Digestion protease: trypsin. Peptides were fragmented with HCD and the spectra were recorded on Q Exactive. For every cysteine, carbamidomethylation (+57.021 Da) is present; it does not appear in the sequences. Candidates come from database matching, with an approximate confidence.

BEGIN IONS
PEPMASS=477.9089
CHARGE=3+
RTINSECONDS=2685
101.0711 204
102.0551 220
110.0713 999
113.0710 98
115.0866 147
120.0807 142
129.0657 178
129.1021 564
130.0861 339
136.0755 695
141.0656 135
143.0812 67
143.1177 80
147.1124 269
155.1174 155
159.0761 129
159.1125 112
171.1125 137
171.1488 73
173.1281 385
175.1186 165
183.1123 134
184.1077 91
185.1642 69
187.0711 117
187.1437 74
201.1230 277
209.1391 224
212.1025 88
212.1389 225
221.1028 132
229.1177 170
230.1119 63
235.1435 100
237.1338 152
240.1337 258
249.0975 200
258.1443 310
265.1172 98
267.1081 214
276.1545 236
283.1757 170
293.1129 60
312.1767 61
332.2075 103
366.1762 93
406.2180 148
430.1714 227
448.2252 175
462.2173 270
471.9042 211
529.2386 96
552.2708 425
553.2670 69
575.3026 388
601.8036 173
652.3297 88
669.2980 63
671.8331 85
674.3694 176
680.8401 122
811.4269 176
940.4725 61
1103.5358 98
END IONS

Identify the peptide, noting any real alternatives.
AGTVYEHVLGEEK - 0.99

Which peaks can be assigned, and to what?
101.07 → a(2)
102.06 → E immonium
110.07 → H immonium
129.07 → b(2)
129.10 → y(1)-H2O
130.09 → y(1)-NH3
136.08 → Y immonium
141.07 → int GT-H2O
143.12 → int LG-CO
147.11 → y(1)
159.08 → int GT
171.11 → int LG
173.13 → int TV-CO
183.11 → int TV-H2O
187.07 → int GE
201.12 → int TV
209.14 → int HV-CO
212.10 → b(3)-H2O
230.11 → b(3)
237.13 → int HV
249.10 → int EH-H2O
258.14 → y(2)-H2O
265.12 → int YE-CO
267.11 → int EH
276.15 → y(2)
293.11 → int YE
366.18 → int EHV
406.22 → y(7) 2+
430.17 → int YEH
462.22 → y(4)
471.90 → prec-H2O 3+
529.24 → int VYEH
552.27 → y(9) 2+
575.30 → y(5)
601.80 → y(10) 2+
652.33 → y(11) 2+
671.83 → y(12)-H2O 2+
674.37 → y(6)
680.84 → y(12) 2+
811.43 → y(7)
940.47 → y(8)
1103.54 → y(9)